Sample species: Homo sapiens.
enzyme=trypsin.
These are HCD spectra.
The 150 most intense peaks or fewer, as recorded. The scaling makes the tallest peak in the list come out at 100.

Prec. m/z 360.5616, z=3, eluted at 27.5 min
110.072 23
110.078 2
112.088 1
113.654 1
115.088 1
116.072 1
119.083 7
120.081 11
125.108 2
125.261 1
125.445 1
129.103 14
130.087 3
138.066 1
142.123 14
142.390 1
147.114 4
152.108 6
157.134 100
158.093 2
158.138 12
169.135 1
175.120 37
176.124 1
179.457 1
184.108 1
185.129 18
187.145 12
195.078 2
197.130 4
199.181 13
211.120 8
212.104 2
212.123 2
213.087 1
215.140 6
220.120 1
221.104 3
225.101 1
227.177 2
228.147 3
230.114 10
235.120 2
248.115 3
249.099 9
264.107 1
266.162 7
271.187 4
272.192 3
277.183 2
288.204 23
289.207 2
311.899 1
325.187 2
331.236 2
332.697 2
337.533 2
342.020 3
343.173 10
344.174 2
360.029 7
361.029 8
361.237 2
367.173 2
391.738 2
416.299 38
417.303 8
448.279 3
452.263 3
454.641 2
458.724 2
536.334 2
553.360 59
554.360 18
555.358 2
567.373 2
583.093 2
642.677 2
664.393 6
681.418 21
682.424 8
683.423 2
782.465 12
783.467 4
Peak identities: 110.072 = Imm-H, 112.088 = Imm-R-NH3, 157.134 = a2, 158.093 = y1-NH3, 158.138 = a2 isotope, 175.120 = y1, 176.124 = y1 isotope, 185.129 = b2, 187.145 = int. LT-CO, 197.130 = int. LT-H2O, 199.181 = int. LL-CO, 212.104 = int. TQ-H2O, 215.140 = int. LT, 227.177 = int. LL, 230.114 = int. TQ, 266.162 = int. HK, 277.183 = y4^2, 288.204 = y2, 289.207 = y2 isotope, 332.697 = b6^2, 367.173 = int. TQH, 391.738 = y6^2, 416.299 = y3, 417.303 = y3 isotope, 448.279 = y7^2, 536.334 = y4-NH3, 553.360 = y4, 554.360 = y4 isotope, 664.393 = y5-NH3, 681.418 = y5, 682.424 = y5 isotope, 683.423 = y5 2nd isotope, 782.465 = y6, 783.467 = y6 isotope
Best candidate: ALLTQHKIR
Confidence: 99%
Modifications: none; Formula: C48H86N16O12; Calculated monoisotopic mass: 1078.6611 Da; Mass error: +1.7 ppm; Share of listed intensity explained: 73%; Protein: DNA-(apurinic or apyrimidinic site) endonuclease 2 (APEX2, Q9UBZ4); Measured neutral mass: 1078.663 Da; Order not fixed by the main ion series: A1-L2